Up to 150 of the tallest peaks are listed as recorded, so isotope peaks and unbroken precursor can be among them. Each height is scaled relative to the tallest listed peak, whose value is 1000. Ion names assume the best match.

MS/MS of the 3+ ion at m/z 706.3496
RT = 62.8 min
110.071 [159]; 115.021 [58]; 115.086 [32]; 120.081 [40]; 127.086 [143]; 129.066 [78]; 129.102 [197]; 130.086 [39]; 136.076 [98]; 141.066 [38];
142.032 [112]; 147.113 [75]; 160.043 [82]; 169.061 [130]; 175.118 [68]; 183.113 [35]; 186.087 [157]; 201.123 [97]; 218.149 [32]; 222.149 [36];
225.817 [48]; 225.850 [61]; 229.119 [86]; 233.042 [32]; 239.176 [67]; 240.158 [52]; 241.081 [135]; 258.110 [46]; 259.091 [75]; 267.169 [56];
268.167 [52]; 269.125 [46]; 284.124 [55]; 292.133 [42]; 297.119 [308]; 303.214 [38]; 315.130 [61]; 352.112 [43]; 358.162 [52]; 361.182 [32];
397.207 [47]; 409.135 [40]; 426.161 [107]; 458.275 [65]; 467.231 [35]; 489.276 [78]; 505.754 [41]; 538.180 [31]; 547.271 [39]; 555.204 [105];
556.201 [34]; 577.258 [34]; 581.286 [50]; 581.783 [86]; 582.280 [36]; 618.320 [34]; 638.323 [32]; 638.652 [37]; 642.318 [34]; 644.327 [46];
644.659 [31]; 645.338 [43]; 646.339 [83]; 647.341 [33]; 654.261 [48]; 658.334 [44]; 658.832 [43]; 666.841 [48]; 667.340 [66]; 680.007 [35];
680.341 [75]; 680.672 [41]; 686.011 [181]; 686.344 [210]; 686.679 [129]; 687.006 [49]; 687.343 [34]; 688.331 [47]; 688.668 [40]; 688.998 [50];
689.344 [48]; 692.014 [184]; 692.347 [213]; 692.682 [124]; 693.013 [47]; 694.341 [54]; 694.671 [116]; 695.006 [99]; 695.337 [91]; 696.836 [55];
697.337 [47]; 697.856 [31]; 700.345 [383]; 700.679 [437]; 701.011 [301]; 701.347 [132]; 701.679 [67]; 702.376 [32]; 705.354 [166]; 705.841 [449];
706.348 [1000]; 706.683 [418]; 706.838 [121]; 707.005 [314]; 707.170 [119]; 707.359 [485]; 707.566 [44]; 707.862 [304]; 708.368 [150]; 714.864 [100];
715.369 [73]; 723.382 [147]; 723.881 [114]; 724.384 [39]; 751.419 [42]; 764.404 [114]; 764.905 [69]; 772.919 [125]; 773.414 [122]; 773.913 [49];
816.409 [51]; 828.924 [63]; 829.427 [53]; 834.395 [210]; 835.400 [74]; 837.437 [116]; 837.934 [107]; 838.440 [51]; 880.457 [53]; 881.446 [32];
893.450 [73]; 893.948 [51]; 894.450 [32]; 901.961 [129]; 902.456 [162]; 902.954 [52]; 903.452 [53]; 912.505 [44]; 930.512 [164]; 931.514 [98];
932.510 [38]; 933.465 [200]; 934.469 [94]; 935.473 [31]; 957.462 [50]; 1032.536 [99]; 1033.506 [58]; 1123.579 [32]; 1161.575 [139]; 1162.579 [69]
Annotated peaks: 147.11 y1, 303.21 y2, 489.28 y4, 618.32 y5, 834.40 y7, 933.47 y8, 467.23 y8²⁺, 1032.54 y9, 1161.58 y10, 581.29 y10²⁺, 666.84 y11²⁺, 723.38 y12²⁺, 772.92 y13²⁺, 837.44 y14²⁺, 901.96 y15²⁺, 644.33 y16³⁺, 315.13 b3, 129.10 y1-H2O, 130.09 y1-NH3, 688.33 y6-NH3, 658.33 y11-NH3²⁺, 714.86 y12-NH3²⁺, 764.40 y13-NH3²⁺, 828.92 y14-NH3²⁺, 893.45 y15-NH3²⁺, 169.06 b2-H2O, 297.12 b3-H2O, 426.16 b4-H2O, 555.20 b5-H2O, 700.35 parent-H2O³⁺, 706.35 parent³⁺, 186.09 internal GQ, 201.12 internal EV-CO, 229.12 internal EV, 241.08 internal EE-H2O, 258.11 internal QE, 259.09 internal EE, 358.16 internal EEV, 644.66 y16³⁺+i, 658.83 y11-NH3²⁺+i, 667.34 y11²⁺+i, 700.68 parent-H2O³⁺+i, 701.01 parent-H2O³⁺+2i, 701.35 parent-H2O³⁺+3i, 706.68 parent³⁺+i, 715.37 y12-NH3²⁺+i, 723.88 y12²⁺+i, 724.38 y12²⁺+2i, 764.91 y13-NH3²⁺+i, 773.41 y13²⁺+i, 773.91 y13²⁺+2i, 829.43 y14-NH3²⁺+i, 835.40 y7+i, 837.93 y14²⁺+i, 838.44 y14²⁺+2i, 893.95 y15-NH3²⁺+i, 894.45 y15-NH3²⁺+2i, 902.46 y15²⁺+i, 902.95 y15²⁺+2i, 903.45 y15²⁺+3i, 934.47 y8+i, 935.47 y8+2i, 1162.58 y10+i
Proposed sequence: EGQEEVLK[Carbamyl]EVVESEGERK, fairly high
Formula: C87H145N25O36 | Theoretical neutral mass: 2116.0284 Da | Error: -0.7 ppm | Matched intensity: 52% | Bonds covered: 14 of 17 | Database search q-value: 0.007 | Protein match: SWI/SNF complex subunit SMARCC2 (SMARCC2, Q8TAQ2) | Protein positions: 829-846 | Taxon: Homo sapiens | Precursor neutral mass: 2116.027 Da

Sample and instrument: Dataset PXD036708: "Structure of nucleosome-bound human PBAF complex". Sampled organism(s): Homo sapiens. Experimental condition: strain: Expi293F; material: purified recombinant PBAF complex bound to acetylated nucleosome; treatment: DSS cross-linking with ADP-BeF3. The protease used was trypsin. Spectra from Q Exactive, fragmentation method HCD.